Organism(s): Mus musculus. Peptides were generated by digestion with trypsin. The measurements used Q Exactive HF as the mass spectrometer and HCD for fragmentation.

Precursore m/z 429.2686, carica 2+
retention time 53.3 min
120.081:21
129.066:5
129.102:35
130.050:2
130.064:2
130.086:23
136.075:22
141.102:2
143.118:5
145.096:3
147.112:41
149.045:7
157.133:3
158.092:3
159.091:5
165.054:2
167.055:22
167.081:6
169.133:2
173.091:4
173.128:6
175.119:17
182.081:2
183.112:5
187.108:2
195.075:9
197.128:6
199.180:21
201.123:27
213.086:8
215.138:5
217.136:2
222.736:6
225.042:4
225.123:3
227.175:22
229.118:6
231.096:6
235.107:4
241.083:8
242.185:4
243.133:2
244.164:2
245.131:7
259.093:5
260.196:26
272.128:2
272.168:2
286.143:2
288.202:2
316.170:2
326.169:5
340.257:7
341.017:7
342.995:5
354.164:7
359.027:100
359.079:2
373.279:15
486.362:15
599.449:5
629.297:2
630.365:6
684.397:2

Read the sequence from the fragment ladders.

Precursor m/z = 429.2686, charge = 2+, neutral mass = 856.523 Da.

y fragments, read from the C-terminus, starting with one water and one proton (19.018):
y1 147.112: +128.094 = K
y2 260.196: +113.084 = L/I
y3 373.279: +113.083 = L/I
y4 486.362: +113.083 = L/I
y5 599.449: +113.087 = L/I
Remaining mass between the last y ion and MH+: 258.08 = a gap consistent with E + E

Combined: [258.08 Da]LLLLK. These steps give only the mass of each gap. Any L could be I.

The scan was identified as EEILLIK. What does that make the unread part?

258.08 Da is EE, whose residues add up to 258.085.
The whole peptide comes to 856.527 Da, against 856.523 measured.

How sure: near certain, 99%
Annotation:
| m/z | ion |
|---|---|
| 129.102 | y(1)-H2O |
| 130.086 | y(1)-NH3 |
| 147.112 | y(1) |
| 231.096 | a(2) |
| 241.083 | b(2)-H2O |
| 242.185 | y(2)-H2O |
| 259.093 | b(2) |
| 260.196 | y(2) |
| 340.257 | internal ILL |
| 354.164 | b(3)-H2O |
| 373.279 | y(3) |
| 486.362 | y(4) |
| 599.449 | y(5) |